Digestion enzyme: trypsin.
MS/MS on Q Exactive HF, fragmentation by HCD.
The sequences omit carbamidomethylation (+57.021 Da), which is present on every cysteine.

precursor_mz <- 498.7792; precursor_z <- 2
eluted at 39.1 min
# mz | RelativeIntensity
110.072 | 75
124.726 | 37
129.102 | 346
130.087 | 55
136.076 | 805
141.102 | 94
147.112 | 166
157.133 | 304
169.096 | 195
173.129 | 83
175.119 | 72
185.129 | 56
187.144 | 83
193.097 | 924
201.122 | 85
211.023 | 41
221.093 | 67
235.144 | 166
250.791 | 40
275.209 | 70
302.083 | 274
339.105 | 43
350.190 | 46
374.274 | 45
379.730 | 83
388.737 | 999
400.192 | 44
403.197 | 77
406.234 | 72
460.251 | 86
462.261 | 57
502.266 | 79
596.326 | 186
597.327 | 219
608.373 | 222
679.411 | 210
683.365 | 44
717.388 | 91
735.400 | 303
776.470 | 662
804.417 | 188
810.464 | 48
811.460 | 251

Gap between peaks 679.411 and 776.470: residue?
Measured gap 97.059 versus residue mass 97.053: a match to proline (P).

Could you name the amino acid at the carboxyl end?
That is lysine (K).

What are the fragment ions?
y1 +K 147.112 | y2 +K 275.209 | y3 +V 374.274 | y5 +SF 608.373 | y6 +A 679.411 | y7 +P 776.470 | y7++ 388.737 | b2 +GY 221.093 | y1-H2O 129.102 | y1-NH3 130.087 | y7-H2O++ 379.730 | a2 193.097 | internal-PA-CO 141.102 | internal-PA 169.096 | internal-PASF 403.197 | internal-PASFV 502.266 | Imm-Y 136.076

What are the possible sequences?
GYPASFVKK 0.99

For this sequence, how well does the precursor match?
The theoretical value, m/z 498.7793, yields a relative error of -0.2 ppm.

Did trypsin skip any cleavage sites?
1, on the C-terminal side of K8.

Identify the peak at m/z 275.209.
At m/z 275.209 the ion is y2, which denotes the last 2 residues (KK), charge 1+.